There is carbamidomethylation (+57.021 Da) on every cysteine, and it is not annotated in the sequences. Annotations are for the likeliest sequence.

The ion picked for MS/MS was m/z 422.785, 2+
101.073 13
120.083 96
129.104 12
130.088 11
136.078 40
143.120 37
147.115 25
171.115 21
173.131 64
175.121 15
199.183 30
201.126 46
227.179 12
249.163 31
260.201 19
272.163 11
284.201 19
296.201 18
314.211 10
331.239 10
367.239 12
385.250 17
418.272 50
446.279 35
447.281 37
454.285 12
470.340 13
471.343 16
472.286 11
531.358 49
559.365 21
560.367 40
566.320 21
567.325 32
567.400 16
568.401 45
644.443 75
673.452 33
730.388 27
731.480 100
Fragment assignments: y1-H2O 129.104; y1-NH3 130.088; y1 147.115; a2 173.131; b2 201.126; y2 260.201; internal ISA 272.163; b3-H2O 296.201; b3 314.211; y3 331.239; internal LISA 385.250; y4 418.272; y5 531.358; y6 644.443; y7 731.480
Top hit: LSLISAIK, probability 99%
Mods: none
Matched intensity: 43%
Bond coverage: 7 of 7
Measured neutral mass: 843.555 Da
Order taken from the database: none

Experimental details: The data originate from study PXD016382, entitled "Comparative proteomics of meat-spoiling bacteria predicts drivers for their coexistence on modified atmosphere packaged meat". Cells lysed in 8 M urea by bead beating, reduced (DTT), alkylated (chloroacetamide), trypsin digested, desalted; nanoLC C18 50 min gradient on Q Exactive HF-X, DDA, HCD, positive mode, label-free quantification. Sample details: material: bacterial cells; medium: meat simulation medium; time: exponential growth phase. The proteins underwent trypsin digestion. Mass spectrometer Q Exactive HF-X, fragmentation HCD.